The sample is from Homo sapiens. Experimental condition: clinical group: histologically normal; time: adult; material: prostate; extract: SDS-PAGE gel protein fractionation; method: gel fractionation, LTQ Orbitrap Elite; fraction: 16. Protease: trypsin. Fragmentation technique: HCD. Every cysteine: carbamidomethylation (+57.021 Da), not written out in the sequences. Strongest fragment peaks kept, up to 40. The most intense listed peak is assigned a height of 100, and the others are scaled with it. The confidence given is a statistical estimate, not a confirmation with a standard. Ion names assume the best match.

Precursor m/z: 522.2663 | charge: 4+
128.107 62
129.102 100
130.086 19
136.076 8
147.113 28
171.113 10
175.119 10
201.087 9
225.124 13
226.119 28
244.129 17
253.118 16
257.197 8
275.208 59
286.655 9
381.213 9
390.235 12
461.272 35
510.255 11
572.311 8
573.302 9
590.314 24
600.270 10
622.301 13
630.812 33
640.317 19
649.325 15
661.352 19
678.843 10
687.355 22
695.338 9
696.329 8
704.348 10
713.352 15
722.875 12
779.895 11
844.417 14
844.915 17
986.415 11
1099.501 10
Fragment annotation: 128.107 a_1, 129.102 y_1-H2O, 130.086 y_1-NH3, 147.113 y_1, 201.087 int(AE), 244.129 int(DK), 253.118 b_2-H2O, 257.197 y_2-H2O, 275.208 y_2, 286.655 y_5-H2O^2+, 381.213 b_3-H2O, 390.235 y_3, 461.272 y_4, 510.255 b_4-H2O, 573.302 y_10^2+, 590.314 y_5, 622.301 y_11-NH3^2+, 630.812 y_11^2+, 640.317 b_11-H2O^2+, 649.325 b_11^2+, 661.352 y_6, 678.843 y_12-NH3^2+, 687.355 y_12^2+, 695.338 b_6-H2O, 704.348 b_12-H2O^2+, 713.352 b_6, 722.875 y_13^2+, 779.895 y_14^2+, 844.417 y_15^2+, 844.915 y_15^2+ iso1
What it could be: {"[+42.0106]-LDKENAIDRAEQAEADKK": 0.50, "[+42.0106]-LDKENALDRAEQAEADKK": 0.50}